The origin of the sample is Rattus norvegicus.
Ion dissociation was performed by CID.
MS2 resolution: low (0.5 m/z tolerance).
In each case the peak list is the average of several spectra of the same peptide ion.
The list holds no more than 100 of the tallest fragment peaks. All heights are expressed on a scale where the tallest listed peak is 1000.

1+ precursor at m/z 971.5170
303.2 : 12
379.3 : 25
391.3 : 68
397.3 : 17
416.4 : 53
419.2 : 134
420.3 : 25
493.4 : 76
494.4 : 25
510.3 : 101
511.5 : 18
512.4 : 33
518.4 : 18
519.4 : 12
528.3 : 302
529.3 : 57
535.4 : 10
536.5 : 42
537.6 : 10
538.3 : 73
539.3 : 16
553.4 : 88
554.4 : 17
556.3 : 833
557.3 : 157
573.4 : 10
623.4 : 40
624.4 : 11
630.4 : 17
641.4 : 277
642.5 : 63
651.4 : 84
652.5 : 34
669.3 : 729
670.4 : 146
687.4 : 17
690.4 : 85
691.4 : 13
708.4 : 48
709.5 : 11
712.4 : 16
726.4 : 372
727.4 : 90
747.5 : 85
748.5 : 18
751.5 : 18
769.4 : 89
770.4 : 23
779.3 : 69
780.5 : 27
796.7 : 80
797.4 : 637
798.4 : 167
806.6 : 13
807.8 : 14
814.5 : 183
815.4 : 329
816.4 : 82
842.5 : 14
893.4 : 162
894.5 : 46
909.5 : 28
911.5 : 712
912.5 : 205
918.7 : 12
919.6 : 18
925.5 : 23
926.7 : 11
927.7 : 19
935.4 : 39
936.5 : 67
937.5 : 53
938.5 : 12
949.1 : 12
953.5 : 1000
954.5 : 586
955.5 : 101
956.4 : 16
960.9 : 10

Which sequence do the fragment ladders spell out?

The precursor at m/z 971.5170, charge 1+, has a neutral mass of 970.510 Da.

y-ion ladder, read starting at the C-terminus, from H2O plus a proton (19.018):
y 553.4: +534.4 = an unresolved gap
y 690.4: +137.0 = H
y 747.5: +57.1 = G
From the final y ion to the full peptide (MH+): 224.0 = a gap (could be H + S, in either order)

b series, read from the N-terminus, starting from a proton (1.007):
b 419.2: +418.2 = an unresolved gap
b 556.3: +137.1 = H
b 669.3: +113.0 = L/I
b 726.4: +57.1 = G
b 797.4: +71.0 = A
MH+ less water exceeds the last b ion by 156.1, corresponding to R

Putting the steps together: <gap 224.0>GHHLGAR. This is not a full sequence. I and L are not distinguished.

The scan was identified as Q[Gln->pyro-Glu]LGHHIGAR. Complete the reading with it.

- Q[Gln->pyro-Glu]L: calculated 224.116, observed 224.0
The peptide's calculated mass is 970.510 Da.

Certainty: very high
Fragment annotation: b4 = 419.2 | b4 isotope = 420.3 | a5 = 528.3 | b5-H2O = 538.3 | y5 = 553.4 | y5 isotope = 554.4 | b5 = 556.3 | b5 isotope = 557.3 | a6 = 641.4 | b6-H2O = 651.4 | b6-H2O isotope = 652.5 | b6 = 669.3 | b6 isotope = 670.4 | y6 = 690.4 | y6 isotope = 691.4 | b7-H2O = 708.4 | b7-H2O isotope = 709.5 | b7 = 726.4 | b7 isotope = 727.4 | y7 = 747.5 | y7 isotope = 748.5 | a8 = 769.4 | b8 = 797.4 | b8 isotope = 798.4 | parent-H2O = 953.5